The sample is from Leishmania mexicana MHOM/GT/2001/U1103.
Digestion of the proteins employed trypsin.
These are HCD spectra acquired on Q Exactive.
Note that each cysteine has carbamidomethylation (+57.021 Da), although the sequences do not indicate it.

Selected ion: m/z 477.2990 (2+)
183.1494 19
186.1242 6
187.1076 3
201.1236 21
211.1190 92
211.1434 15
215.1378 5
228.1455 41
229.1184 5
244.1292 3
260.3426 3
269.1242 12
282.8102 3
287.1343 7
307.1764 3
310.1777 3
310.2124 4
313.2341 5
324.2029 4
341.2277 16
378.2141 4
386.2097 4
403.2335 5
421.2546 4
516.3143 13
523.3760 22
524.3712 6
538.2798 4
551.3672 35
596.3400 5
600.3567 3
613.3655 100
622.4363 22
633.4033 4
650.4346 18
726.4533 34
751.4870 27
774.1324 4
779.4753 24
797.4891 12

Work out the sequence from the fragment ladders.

A precursor at m/z 477.2990 with charge 2+ means a neutral mass of 952.583 Da.

y series | from C-terminus | start H2O + H+ (19.018):
y? 403.2335: +384.2157 = an open gap
y? 516.3143: +113.0808 = L/I
y? 613.3655: +97.0512 = P
y? 726.4533: +113.0878 = L/I
Going from the last y ion to the whole peptide (MH+): 227.14 = a gap that fits A + R, or L/I + N, or Q + V (order open)

b series, read from the N-terminus, beginning at a proton (1.007):
b2 228.1455: +227.1382 = a gap that fits A + R, or L/I + N, or Q + V (order open)
b3 341.2277: +113.0822 = L/I
b5 551.3672: +210.1395 = a gap that fits L/I + P (order open)
b6 650.4346: +99.0674 = V
b7 779.4753: +129.0407 = E
Gap from the last b ion to MH+ - H2O: 156.10 = R

Combined: [227.1382 Da]LPLVER. These steps give only the mass of each gap. Mass does not tell L from I, so L stands for either.

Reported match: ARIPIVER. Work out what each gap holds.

AR accounts for the 227.1382 gap (calc. 227.138).
Whole peptide: calculated 952.582 Da, measured 952.583.

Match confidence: 99%
Interpreted peaks: 403.2335 is y3, 516.3143 is y4, 613.3655 is y5, 726.4533 is y6, 228.1455 is b2, 341.2277 is b3, 551.3672 is b5, 650.4346 is b6, 779.4753 is b7, 287.1343 is y2-17, 596.3400 is y5-17, 211.1190 is b2-17, 324.2029 is b3-17, 421.2546 is b4-17, 633.4033 is b6-17, 313.2341 is a3, 622.4363 is a6, 751.4870 is a7, 183.1494 is int. IP-28, 201.1236 is int. VE-28, 211.1434 is int. IP, 229.1184 is int. VE, 310.2124 is int. PIV